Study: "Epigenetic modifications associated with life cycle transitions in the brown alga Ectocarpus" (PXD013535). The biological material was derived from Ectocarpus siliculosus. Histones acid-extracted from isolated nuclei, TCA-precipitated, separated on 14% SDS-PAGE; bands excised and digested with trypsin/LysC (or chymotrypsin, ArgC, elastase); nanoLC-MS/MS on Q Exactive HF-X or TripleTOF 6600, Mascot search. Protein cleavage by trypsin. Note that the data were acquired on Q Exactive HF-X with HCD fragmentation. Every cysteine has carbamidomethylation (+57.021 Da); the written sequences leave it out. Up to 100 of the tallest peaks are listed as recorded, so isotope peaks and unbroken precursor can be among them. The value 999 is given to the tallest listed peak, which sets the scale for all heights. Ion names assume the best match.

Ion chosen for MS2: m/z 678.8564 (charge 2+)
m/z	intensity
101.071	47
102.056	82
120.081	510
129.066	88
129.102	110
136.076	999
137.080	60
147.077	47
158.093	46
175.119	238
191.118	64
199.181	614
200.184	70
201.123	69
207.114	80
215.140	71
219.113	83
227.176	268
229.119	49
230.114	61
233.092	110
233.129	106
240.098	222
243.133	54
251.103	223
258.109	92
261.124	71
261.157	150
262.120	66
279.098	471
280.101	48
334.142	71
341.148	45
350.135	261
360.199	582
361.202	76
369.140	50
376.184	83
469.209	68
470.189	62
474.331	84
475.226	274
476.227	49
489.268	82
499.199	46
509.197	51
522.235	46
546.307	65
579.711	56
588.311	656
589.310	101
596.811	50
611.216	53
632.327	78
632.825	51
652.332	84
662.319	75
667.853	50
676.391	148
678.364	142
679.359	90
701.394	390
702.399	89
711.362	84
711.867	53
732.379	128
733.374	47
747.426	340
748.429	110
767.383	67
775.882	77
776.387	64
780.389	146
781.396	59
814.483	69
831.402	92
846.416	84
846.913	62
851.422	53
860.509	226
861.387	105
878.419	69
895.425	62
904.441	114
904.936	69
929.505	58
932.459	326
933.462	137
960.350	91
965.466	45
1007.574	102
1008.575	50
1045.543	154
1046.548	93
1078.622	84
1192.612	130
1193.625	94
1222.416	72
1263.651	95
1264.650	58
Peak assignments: nothing assigned
Peptide: unidentified